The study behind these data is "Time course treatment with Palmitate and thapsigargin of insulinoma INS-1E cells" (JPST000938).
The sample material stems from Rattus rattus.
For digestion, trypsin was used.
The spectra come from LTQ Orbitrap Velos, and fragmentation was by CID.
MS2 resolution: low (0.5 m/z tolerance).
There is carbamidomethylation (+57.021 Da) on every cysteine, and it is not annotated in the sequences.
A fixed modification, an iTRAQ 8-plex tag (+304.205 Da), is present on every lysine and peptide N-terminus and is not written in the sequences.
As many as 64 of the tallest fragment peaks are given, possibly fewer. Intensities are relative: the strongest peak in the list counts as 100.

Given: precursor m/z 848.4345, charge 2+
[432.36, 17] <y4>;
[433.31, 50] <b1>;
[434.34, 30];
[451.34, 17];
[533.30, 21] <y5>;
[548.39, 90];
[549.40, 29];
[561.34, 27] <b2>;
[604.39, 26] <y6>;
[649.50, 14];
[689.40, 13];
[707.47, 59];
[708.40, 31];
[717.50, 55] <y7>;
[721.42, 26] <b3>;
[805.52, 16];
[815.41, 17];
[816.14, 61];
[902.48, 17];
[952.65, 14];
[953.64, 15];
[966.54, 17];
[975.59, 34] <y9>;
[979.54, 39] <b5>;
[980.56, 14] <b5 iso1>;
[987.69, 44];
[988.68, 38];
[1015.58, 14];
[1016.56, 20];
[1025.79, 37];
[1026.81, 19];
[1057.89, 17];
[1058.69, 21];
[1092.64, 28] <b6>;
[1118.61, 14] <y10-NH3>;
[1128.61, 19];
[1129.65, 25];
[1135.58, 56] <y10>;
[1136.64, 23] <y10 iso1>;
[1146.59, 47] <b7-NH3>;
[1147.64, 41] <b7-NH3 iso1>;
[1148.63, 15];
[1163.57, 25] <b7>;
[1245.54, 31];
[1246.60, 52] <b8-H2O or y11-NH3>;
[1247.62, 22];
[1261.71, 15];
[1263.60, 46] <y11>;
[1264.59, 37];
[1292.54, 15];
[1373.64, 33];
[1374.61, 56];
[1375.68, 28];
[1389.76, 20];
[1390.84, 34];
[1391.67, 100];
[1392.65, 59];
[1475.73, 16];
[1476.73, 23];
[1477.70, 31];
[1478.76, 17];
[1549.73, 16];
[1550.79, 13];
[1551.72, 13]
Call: QQCEELATGTVR
Certainty: 0.99
Alternatives: none in contention
PTMs: only the fixed ones
Molecular formula: C62[13C]7H118N21[15N]O25S
Mass error: -1.2 ppm
Matched intensity: 33%
Cleavages seen: 7 of 11